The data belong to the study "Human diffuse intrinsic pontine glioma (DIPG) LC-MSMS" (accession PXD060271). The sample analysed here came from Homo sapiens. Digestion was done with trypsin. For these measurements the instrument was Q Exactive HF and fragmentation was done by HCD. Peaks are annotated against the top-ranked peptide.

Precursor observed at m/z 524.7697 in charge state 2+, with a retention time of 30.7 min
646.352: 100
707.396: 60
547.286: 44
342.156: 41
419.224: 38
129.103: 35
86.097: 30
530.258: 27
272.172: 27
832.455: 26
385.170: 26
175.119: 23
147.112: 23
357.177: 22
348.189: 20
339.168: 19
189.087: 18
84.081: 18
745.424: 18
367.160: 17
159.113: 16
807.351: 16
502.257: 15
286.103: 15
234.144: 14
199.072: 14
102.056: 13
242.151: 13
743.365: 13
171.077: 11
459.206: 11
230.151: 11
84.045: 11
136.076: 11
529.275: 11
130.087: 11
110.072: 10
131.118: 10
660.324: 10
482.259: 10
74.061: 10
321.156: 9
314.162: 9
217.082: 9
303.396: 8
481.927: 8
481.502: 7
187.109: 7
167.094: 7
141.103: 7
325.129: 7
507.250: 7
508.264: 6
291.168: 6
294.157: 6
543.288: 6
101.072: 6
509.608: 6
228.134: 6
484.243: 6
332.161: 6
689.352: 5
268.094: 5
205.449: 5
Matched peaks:
imm E-H2O: 84.045
imm K-NH3: 84.081
imm Q: 101.072
a1: 102.056
y1-H2O: 129.103
y1-NH3: 130.087
y1: 147.112
internal-SV-CO: 159.113
internal-SV: 187.109
a2: 189.087
b2-H2O: 199.072
b2: 217.082
internal-VQ: 228.134
y2: 234.144
b3-H2O: 286.103
y3: 291.168
y4: 348.189
b4-H2O: 385.170
y5: 419.224
b5-H2O: 484.243
b5: 502.257
y6-H2O: 529.275
y6-NH3: 530.258
y6: 547.286
y7: 646.352
y8: 745.424
y9: 832.455
Peptide: ESSVVQAGGSK
Confidence in the match: secure
Alternative assignments: -
Chemical formula: C42H73N13O18; Monoisotopic mass: 1047.5197 Da; Precursor error: +4.9 ppm; Backbone bonds with an ion: 9 of 10; Species: Homo sapiens